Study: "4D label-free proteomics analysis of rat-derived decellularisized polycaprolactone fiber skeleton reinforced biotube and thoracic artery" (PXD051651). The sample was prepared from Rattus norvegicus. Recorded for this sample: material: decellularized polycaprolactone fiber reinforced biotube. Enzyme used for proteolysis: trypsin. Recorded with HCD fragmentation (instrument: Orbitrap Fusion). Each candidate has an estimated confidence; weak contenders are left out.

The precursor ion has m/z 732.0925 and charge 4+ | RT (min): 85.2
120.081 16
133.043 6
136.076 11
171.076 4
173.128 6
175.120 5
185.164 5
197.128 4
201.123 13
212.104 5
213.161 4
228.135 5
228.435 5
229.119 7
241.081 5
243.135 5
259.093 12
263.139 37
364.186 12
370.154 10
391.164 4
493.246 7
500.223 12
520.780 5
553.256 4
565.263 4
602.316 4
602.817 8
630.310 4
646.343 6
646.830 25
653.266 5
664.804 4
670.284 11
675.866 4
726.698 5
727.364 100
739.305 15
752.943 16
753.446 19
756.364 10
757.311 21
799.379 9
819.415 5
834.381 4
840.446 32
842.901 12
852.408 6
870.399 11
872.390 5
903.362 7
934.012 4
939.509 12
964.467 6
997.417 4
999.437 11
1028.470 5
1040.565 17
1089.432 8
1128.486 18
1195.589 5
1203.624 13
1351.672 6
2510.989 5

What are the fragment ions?
175.12 y1 +R; 493.25 y4 +NFG; 630.31 y5 +H; 727.36 y6 +P; 364.19 y6²⁺; 840.45 y7 +I; 939.51 y8 +V; 1040.57 y9 +T; 520.78 y9²⁺; 1203.62 y10 +Y; 602.32 y10²⁺; 799.38 y13²⁺ +SC[+57.0215]F; 842.90 y14²⁺ +S; 1028.47 y17²⁺ +EEL; 212.10 b2 +NP; 670.28 b7; 757.31 b8 +S; 870.40 b9 +L; 999.44 b10 +E; 1128.49 b11 +E; 834.38 y14-NH3²⁺; 739.31 b8-H2O; 173.13 internal-SL-CO; 185.16 internal-VI-CO; 201.12 internal-SL; 213.16 internal-VI; 241.08 internal-EE-H2O; 243.14 internal-LE; 259.09 internal-EE; 553.26 internal-PHNFG; 120.08 F immonium; 133.04 C(cam) immonium; 136.08 Y immonium

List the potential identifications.
- NPTGDGQSLEELSSC[+57.0215]FYTVIPHNFGR (confidence 0.95)

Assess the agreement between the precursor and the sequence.
The error is +0.3 ppm, given a calculated m/z of 732.0923.

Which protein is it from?
Poly [ADP-ribose] polymerase (Parp3, A0A8I5ZLL0), residues 235 to 260.

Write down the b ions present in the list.
b2, b7, b8, b9, b10 and b11.

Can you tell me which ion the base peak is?
For m/z 727.364, the assignment is y6: the last 6 residues (PHNFGR), charge 1+.